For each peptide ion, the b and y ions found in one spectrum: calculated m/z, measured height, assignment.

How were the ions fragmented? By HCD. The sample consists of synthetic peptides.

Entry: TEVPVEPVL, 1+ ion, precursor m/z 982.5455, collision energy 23
m_z 231.10; relInt 200; annotation b(2)+ / m_z 328.22; relInt 2200; annotation y(3)+ / m_z 330.17; relInt 600; annotation b(3)+ / m_z 427.22; relInt 400; annotation b(4)+ / m_z 457.27; relInt 1300; annotation y(4)+ /
m_z 526.29; relInt 800; annotation b(5)+ / m_z 653.39; relInt 10000; annotation y(6)+ / m_z 655.33; relInt 9102; annotation b(6)+ / m_z 752.46; relInt 1300; annotation y(7)+ / m_z 851.45; relInt 1400; annotation b(8)+

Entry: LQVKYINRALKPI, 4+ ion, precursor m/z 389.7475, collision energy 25
m_z 229.15; relInt 4666; annotation y(2)+ / m_z 242.15; relInt 1777; annotation b(2)+ / m_z 341.22; relInt 222; annotation b(3)+ / m_z 363.23; relInt 222; annotation y(9)+++ / m_z 400.58; relInt 222; annotation b(10)+++ /
m_z 405.92; relInt 1111; annotation y(10)+++ / m_z 406.26; relInt 2000; annotation y(7)++ / m_z 438.95; relInt 4221; annotation y(11)+++ / m_z 462.80; relInt 1777; annotation y(8)++ / m_z 475.63; relInt 10000; annotation b(12)+++ /
m_z 481.63; relInt 4666; annotation y(12)+++ / m_z 544.33; relInt 3999; annotation y(9)++ / m_z 600.37; relInt 444; annotation b(10)++ / m_z 608.38; relInt 2000; annotation y(10)++ / m_z 859.50; relInt 1111; annotation b(7)+

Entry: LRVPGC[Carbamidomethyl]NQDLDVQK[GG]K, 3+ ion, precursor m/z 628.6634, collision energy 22
m_z 147.11; relInt 1801; annotation y(1)+ / m_z 270.19; relInt 1400; annotation b(2)+ / m_z 308.69; relInt 900; annotation y(4)++ / m_z 369.26; relInt 4900; annotation b(3)+ / m_z 389.25; relInt 1100; annotation y(2)+ /
m_z 399.21; relInt 1300; annotation b(7)++ / m_z 422.75; relInt 1400; annotation y(6)++ / m_z 463.24; relInt 4299; annotation b(8)++ / m_z 517.31; relInt 3501; annotation y(3)+ / m_z 520.75; relInt 7700; annotation b(9)++ /
m_z 544.29; relInt 1100; annotation y(8)++ / m_z 577.29; relInt 5298; annotation b(10)++ / m_z 601.31; relInt 1801; annotation y(9)++ / m_z 616.38; relInt 3999; annotation y(4)+ / m_z 634.81; relInt 5498; annotation b(11)++ /
m_z 683.37; relInt 2700; annotation b(6)+ / m_z 684.34; relInt 2600; annotation b(12)++ / m_z 731.40; relInt 10000; annotation y(5)+ / m_z 748.37; relInt 1000; annotation b(13)++ / m_z 758.36; relInt 2700; annotation y(12)++ /
m_z 797.41; relInt 2200; annotation b(7)+ / m_z 807.90; relInt 1200; annotation y(13)++ / m_z 869.44; relInt 3501; annotation b(14)++ / m_z 925.47; relInt 1300; annotation b(8)+ / m_z 959.52; relInt 6499; annotation y(7)+ /
m_z 1040.49; relInt 3000; annotation b(9)+ / m_z 1268.61; relInt 1000; annotation b(11)+

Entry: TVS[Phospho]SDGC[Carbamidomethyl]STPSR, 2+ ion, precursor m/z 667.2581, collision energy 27
m_z 175.12; relInt 500; annotation y(1)+ / m_z 201.12; relInt 5498; annotation b(2)+ / m_z 262.15; relInt 400; annotation y(2)+ / m_z 359.20; relInt 8198; annotation y(3)+ / m_z 368.12; relInt 1200; annotation b(3)+ /
m_z 460.25; relInt 1899; annotation y(4)+ / m_z 547.28; relInt 3401; annotation y(5)+ / m_z 567.20; relInt 500; annotation y(10)++ / m_z 570.18; relInt 1000; annotation b(5)+ / m_z 616.73; relInt 400; annotation y(11)++ /
m_z 627.20; relInt 100; annotation b(6)+ / m_z 707.31; relInt 1400; annotation y(6)+ / m_z 764.34; relInt 4800; annotation y(7)+ / m_z 787.23; relInt 100; annotation b(7)+ / m_z 879.36; relInt 3000; annotation y(8)+ /
m_z 966.39; relInt 2800; annotation y(9)+ / m_z 1133.39; relInt 10000; annotation y(10)+

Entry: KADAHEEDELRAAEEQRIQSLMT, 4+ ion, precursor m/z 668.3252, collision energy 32
m_z 120.07; relInt 5566; annotation y(1)+ / m_z 200.14; relInt 341; annotation b(2)+ / m_z 251.11; relInt 2159; annotation y(2)+ / m_z 262.13; relInt 341; annotation b(5)++ / m_z 315.17; relInt 795; annotation b(3)+ /
m_z 326.66; relInt 341; annotation b(6)++ / m_z 386.20; relInt 568; annotation b(4)+ / m_z 391.18; relInt 227; annotation b(7)++ / m_z 523.26; relInt 795; annotation b(5)+ / m_z 647.80; relInt 227; annotation b(11)++ /
m_z 652.30; relInt 454; annotation b(6)+ / m_z 653.33; relInt 114; annotation y(11)++ / m_z 660.31; relInt 682; annotation b(17)+++ / m_z 692.36; relInt 114; annotation y(6)+ / m_z 698.01; relInt 227; annotation b(18)+++ /
m_z 740.69; relInt 1023; annotation b(19)+++ / m_z 762.37; relInt 227; annotation y(19)+++ / m_z 769.70; relInt 7046; annotation b(20)+++ / m_z 783.36; relInt 341; annotation b(14)++ / m_z 786.04; relInt 227; annotation y(20)+++ /
m_z 807.40; relInt 10000; annotation b(21)+++ / m_z 823.44; relInt 454; annotation y(14)++ / m_z 847.88; relInt 454; annotation b(15)++ / m_z 848.07; relInt 341; annotation y(22)+++ / m_z 851.08; relInt 3865; annotation b(22)+++ /
m_z 896.37; relInt 454; annotation b(8)+ / m_z 945.47; relInt 341; annotation y(16)++ / m_z 1009.99; relInt 341; annotation y(17)++ / m_z 1025.42; relInt 341; annotation b(9)+ / m_z 1046.51; relInt 114; annotation b(18)++ /
m_z 1074.52; relInt 454; annotation y(18)++ / m_z 1105.57; relInt 114; annotation y(9)+ / m_z 1154.05; relInt 114; annotation b(20)++ / m_z 1210.59; relInt 341; annotation b(21)++

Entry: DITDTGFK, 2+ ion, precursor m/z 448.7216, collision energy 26
m_z 147.11; relInt 200; annotation y(1)+ / m_z 229.12; relInt 1500; annotation b(2)+ / m_z 294.18; relInt 200; annotation y(2)+ / m_z 330.17; relInt 100; annotation b(3)+ / m_z 351.20; relInt 400; annotation y(3)+ /
m_z 452.25; relInt 1600; annotation y(4)+ / m_z 567.28; relInt 900; annotation y(5)+ / m_z 668.33; relInt 10000; annotation y(6)+

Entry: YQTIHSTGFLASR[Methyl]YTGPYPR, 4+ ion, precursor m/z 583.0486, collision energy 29
m_z 292.13; relInt 3601; annotation b(2)+ / m_z 322.16; relInt 500; annotation b(5)++ / m_z 555.79; relInt 2600; annotation y(9)++ / m_z 574.79; relInt 1801; annotation b(10)++ / m_z 591.31; relInt 9902; annotation y(10)++ /
m_z 608.64; relInt 10000; annotation y(16)+++ / m_z 646.34; relInt 1300; annotation y(17)+++ / m_z 647.85; relInt 6802; annotation y(11)++ / m_z 680.02; relInt 8501; annotation y(18)+++ / m_z 721.38; relInt 2300; annotation y(12)++ /
m_z 722.71; relInt 3101; annotation y(19)+++ / m_z 749.89; relInt 5898; annotation y(13)++ / m_z 800.42; relInt 3999; annotation y(14)++ / m_z 843.93; relInt 7998; annotation y(15)++ / m_z 888.42; relInt 1200; annotation b(8)+ /
m_z 912.46; relInt 3999; annotation y(16)++ / m_z 1035.49; relInt 700; annotation b(9)+

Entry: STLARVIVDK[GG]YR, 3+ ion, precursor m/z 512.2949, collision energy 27
m_z 175.12; relInt 100; annotation y(1)+ / m_z 189.09; relInt 1500; annotation b(2)+ / m_z 314.69; relInt 300; annotation b(6)++ / m_z 338.18; relInt 400; annotation y(2)+ / m_z 348.18; relInt 100; annotation y(4)++ /
m_z 371.23; relInt 100; annotation b(7)++ / m_z 397.71; relInt 300; annotation y(5)++ / m_z 529.31; relInt 200; annotation b(5)+ / m_z 580.32; relInt 600; annotation y(3)+ / m_z 581.84; relInt 300; annotation y(8)++ /
m_z 617.36; relInt 3999; annotation y(9)++ / m_z 628.38; relInt 1100; annotation b(6)+ / m_z 673.90; relInt 10000; annotation y(10)++ / m_z 695.35; relInt 2000; annotation y(4)+ / m_z 724.42; relInt 800; annotation y(11)++ /
m_z 741.46; relInt 800; annotation b(7)+ / m_z 794.42; relInt 1600; annotation y(5)+ / m_z 840.53; relInt 200; annotation b(8)+

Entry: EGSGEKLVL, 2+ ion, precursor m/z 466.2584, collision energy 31
m_z 132.10; relInt 10000; annotation y(1)+ / m_z 187.07; relInt 1852; annotation b(2)+ / m_z 231.17; relInt 2346; annotation y(2)+ / m_z 274.10; relInt 1357; annotation b(3)+ / m_z 460.17; relInt 494; annotation b(5)+ /
m_z 472.35; relInt 741; annotation y(4)+ / m_z 588.26; relInt 1235; annotation b(6)+ / m_z 601.39; relInt 370; annotation y(5)+ / m_z 658.41; relInt 741; annotation y(6)+ / m_z 701.35; relInt 3950; annotation b(7)+ /
m_z 800.41; relInt 1605; annotation b(8)+ / m_z 802.47; relInt 370; annotation y(8)+

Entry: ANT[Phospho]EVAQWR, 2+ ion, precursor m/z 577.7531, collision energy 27
m_z 175.12; relInt 900; annotation y(1)+ / m_z 186.09; relInt 2600; annotation b(2)+ / m_z 330.18; relInt 100; annotation y(5)++ / m_z 361.20; relInt 2100; annotation y(2)+ / m_z 367.10; relInt 1000; annotation b(3)+ /
m_z 489.26; relInt 2400; annotation y(3)+ / m_z 496.14; relInt 1400; annotation b(4)+ / m_z 542.23; relInt 400; annotation y(8)++ / m_z 560.29; relInt 10000; annotation y(4)+ / m_z 595.21; relInt 700; annotation b(5)+ /
m_z 659.36; relInt 6201; annotation y(5)+ / m_z 788.40; relInt 2600; annotation y(6)+ / m_z 969.42; relInt 800; annotation y(7)+